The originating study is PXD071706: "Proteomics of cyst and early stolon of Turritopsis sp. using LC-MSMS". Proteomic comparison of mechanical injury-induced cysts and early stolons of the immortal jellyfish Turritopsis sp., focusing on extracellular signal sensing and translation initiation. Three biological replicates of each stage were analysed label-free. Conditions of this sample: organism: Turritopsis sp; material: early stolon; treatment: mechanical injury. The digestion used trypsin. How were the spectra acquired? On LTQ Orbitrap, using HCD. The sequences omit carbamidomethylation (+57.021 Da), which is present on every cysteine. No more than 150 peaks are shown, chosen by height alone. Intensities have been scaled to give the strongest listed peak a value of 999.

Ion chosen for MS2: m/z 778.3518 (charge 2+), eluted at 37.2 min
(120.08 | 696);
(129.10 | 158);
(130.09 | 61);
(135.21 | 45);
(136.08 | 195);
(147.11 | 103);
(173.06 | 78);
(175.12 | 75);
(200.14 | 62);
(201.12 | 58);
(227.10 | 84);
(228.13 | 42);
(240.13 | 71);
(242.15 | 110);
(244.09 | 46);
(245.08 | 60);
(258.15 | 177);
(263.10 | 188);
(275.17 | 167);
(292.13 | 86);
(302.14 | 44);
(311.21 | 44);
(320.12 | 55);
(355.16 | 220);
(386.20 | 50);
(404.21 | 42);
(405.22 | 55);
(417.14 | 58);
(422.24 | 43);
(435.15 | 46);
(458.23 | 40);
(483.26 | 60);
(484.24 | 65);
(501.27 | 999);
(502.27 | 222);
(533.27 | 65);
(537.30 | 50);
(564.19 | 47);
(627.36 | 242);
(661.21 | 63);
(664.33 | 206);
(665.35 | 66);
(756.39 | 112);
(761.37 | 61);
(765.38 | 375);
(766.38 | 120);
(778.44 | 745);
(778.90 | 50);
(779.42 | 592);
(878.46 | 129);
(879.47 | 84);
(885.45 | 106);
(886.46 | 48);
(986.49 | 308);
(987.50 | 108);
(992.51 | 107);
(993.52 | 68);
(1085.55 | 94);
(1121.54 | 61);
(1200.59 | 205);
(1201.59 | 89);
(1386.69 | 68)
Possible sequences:
#1 GDFDENITYPEQK	0.99
Formula: C68H98N16O26
Calculated monoisotopic mass: 1554.6838 Da
Precursor mass error: +3.4 ppm
Intensity explained: 59%
Neutral mass: 1554.689 Da
Residues whose order the peaks leave open: G1-D2
Peak labels: 120.08: imm F, 129.10: y(1)-H2O, 130.09: y(1)-NH3, 136.08: imm Y, 147.11: y(1), 173.06: b(2), 200.14: internal-NI-CO, 227.10: internal-PE, 228.13: internal-NI, 244.09: internal-EN, 245.08: internal-DE, 258.15: y(2)-NH3, 263.10: internal-DF, 275.17: y(2), 292.13: a(3), 320.12: b(3), 355.16: internal-PEQ, 386.20: y(3)-H2O, 404.21: y(3), 417.14: b(4)-H2O, 435.15: b(4), 458.23: internal-ENIT, 483.26: y(4)-H2O, 484.24: y(4)-NH3, 501.27: y(4), 502.27: y(4) 13C, 564.19: b(5), 661.21: b(6)-NH3, 664.33: y(5), 765.38: y(6), 766.38: y(6) 13C, 878.46: y(7), 879.47: y(7) 13C, 992.51: y(8), 1121.54: y(9)